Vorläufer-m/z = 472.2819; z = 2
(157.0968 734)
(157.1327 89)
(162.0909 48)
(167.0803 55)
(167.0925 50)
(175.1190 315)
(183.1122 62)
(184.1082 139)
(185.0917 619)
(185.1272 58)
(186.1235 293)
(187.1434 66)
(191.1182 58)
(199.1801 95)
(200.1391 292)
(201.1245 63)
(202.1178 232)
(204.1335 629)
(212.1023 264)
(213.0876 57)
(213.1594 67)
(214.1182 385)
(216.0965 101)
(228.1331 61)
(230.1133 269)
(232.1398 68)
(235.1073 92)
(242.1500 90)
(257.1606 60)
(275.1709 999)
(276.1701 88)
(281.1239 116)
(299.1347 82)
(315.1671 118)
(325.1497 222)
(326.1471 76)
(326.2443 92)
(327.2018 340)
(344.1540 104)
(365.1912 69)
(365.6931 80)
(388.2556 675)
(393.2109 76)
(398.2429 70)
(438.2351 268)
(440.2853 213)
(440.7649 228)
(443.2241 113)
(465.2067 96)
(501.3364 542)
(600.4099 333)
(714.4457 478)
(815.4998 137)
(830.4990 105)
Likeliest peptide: (cam)-ATNVLLAGK [highly likely]
Molecular formula: C41H74N12O13
Error: -0.6 ppm
Bond coverage: 7 of 8
Peak labels:
275.1709 y3
388.2556 y4
204.1335 y2
501.3364 y5
714.4457 y7
214.1182 int(NV)
327.2018 int(NVL)
600.4099 y6
186.1235 y2-H2O
230.1133 b2
212.1023 b2-H2O
202.1178 a2
440.2853 int(NVLL)
815.4998 y8
315.1671 int(TNV)
443.2241 b4
344.1540 b3
216.0965 int(TN)
326.2443 int(VLL)
242.1500 int(LAG)
157.1327 int(LA-CO)
326.1471 b3-H2O
213.1594 int(VL)
257.1606 y3-H2O
185.1272 int(LA)

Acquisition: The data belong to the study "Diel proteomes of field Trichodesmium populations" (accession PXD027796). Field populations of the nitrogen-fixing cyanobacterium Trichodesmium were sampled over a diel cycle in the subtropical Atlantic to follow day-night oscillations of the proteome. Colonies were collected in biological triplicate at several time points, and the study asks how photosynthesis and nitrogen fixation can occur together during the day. The sample: organism: Trichodesmium; material: colonies of mixed morphology; setting: open ocean surface, subtropical Atlantic; extract: SDS protein extract, tryptic digest. Peptides were generated by digestion with trypsin. The instrument used was Q Exactive HF.